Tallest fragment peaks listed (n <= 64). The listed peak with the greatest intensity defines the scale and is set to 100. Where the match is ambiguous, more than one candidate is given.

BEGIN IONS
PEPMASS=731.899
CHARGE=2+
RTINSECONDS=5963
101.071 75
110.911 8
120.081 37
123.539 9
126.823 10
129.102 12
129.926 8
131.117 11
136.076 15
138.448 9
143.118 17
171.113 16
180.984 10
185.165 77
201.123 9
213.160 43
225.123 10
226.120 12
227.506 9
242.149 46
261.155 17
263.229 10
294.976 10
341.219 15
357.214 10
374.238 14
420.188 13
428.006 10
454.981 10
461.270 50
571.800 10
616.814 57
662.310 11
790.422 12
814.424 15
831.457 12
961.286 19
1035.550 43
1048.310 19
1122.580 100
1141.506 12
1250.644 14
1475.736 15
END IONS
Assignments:
y2 +NK	261.155
y3 +L	374.238
y4 +S	461.270
y7 +QEL	831.457
y9 +GF	1035.550
y10 +S	1122.580
y11 +Q	1250.644
b2 +VL	213.160
b3 +Q	341.219
y1-H2O	129.102
y3-NH3	357.214
y7-NH3	814.424
y11-H2O(2+)	616.814
a2	185.165
internal-LS	201.123
internal-LQ	242.149
internal-QSGF	420.188
Q immonium	101.071
F immonium	120.081
Likeliest peptide: VLQSGFQELSLNK
Match probability: 99%
Chemical formula: C65H107N17O21; Theoretical neutral mass: 1461.7827 Da; Bond coverage: 7 of 12; Protein match: Lysophospholipid acyltransferase 5 (LPCAT3, Q6P1A2); Position in protein: 18-30; Measured neutral mass: 1461.783 Da

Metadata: The analysed material came from Homo sapiens. Recorded for this sample: material: cultured cells; method: SILAC triplex (light, medium, heavy), Q Exactive HCD DDA; mixed cell types: embryonic stem cells, embryonic stem cell-derived MSC, bone marrow-derived MSC; extract: cytosolic protein fraction; fraction: 6. Fragmentation technique: HCD.